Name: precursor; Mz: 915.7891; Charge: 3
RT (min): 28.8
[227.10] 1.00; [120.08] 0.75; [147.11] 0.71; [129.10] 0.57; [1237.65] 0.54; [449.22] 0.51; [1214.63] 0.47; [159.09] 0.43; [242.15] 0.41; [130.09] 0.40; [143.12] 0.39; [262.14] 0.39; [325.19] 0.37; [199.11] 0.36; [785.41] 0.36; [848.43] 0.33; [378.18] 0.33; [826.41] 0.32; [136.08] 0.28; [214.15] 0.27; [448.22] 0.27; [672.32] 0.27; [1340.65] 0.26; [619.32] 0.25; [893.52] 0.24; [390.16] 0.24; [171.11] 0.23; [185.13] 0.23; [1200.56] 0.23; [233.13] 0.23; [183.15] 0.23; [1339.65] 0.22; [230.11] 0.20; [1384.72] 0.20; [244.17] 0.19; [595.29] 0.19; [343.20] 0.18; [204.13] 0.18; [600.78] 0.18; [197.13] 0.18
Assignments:
129.10: y(1)-H2O
130.09: y(1)-NH3
143.12: a(2)
147.11: y(1)
171.11: b(2)
242.15: int(AVA)
325.19: int(ITQ-H2O)
343.20: int(ITQ)
378.18: y(3)
449.22: y(4)
600.78: b(11)²⁺
619.32: y(6)
672.32: b(6)
785.41: b(7)
826.41: b(15)-H2O²⁺
848.43: y(8)
1200.56: b(11)
Call: AVNAC[+57.0215]RIPC[+57.0215]SALLQDDITQAVAC[+57.0215]AK (fairly high, 90%)
Formula: C113H193N35O38S3
Error: +1.7 ppm
Intensity explained: 45%
Cleavages seen: 9 of 24
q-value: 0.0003
Organism: Equus caballus
Order not shown by the fragments: A1-V2, N3-R6, P8-A11, L12-I17, T18-Q19, A20-V21, C23-A24
Further peaks fit a co-eluting peptide: LREQLGPVTQDFWDK, 2+, precursor 916.47. Ions: y(2) 262.14, y(3) 448.22, y(4) 595.29, b(8) 893.52, b(11) 1237.65, b(12) 1384.72

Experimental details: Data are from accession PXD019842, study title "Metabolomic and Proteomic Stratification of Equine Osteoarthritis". The sample was prepared from Equus caballus. Synovial fluid treated with hyaluronidase and filtered; native or ProteoMiner-depleted; trypsin (plus Lys-C for depleted) digestion; nanoLC Q Exactive, 60, 90 or 120 min gradients. Experimental condition: material: synovial fluid; extract: ProteoMiner depleted. The sample was digested using trypsin. Spectra from Q Exactive.